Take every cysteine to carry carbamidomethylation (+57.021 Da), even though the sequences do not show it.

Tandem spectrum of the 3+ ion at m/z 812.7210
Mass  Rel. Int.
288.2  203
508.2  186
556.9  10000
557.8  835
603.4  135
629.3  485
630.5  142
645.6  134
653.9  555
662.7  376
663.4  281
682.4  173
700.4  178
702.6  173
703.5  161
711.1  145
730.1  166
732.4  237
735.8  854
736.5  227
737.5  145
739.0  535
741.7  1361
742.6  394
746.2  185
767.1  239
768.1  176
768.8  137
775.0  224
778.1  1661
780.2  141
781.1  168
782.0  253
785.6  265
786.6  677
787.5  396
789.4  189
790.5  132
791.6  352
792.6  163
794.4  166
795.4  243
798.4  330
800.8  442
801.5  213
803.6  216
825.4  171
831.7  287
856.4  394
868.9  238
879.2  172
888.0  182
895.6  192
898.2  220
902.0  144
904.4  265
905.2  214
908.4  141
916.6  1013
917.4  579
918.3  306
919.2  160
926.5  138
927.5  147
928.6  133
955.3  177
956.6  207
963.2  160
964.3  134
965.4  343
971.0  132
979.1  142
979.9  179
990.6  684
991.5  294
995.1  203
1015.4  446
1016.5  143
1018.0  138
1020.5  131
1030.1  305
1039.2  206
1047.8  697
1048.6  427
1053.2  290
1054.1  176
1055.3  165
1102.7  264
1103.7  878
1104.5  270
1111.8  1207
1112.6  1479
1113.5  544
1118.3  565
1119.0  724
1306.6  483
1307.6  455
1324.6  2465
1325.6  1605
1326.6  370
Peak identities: y2 at 288.2, y5 at 629.3, y9 at 1015.4, y10 at 1112.6, y10++ at 556.9, y13++ at 732.4, y16++ at 898.2, y18++ at 1030.1, y19++ at 1103.7, b11 at 1324.6, b15++ at 868.9, b16++ at 904.4, b11-H2O at 1306.6, y5 13C at 630.5, y9 13C at 1016.5, y10 13C at 1113.5, b11-H2O 13C at 1307.6, b11 13C at 1325.6
Possible peptides: {"ETFTYSMLHLTPPMSAPDELR": "99%"}
PTMs: none
Formula: C108H166N26O34S2
Monoisotopic mass: 2435.1501 Da
Bond coverage: 9 of 20
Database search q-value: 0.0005
Measured neutral mass: 2435.141 Da

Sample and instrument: The sample material stems from Magallana gigas. Recorded for this sample: material: gill mitochondria; extract: phosphoprotein-enriched mitochondrial proteins. Peptides were generated by digestion with trypsin. Fragment masses are of low resolution, good to about 0.5 m/z.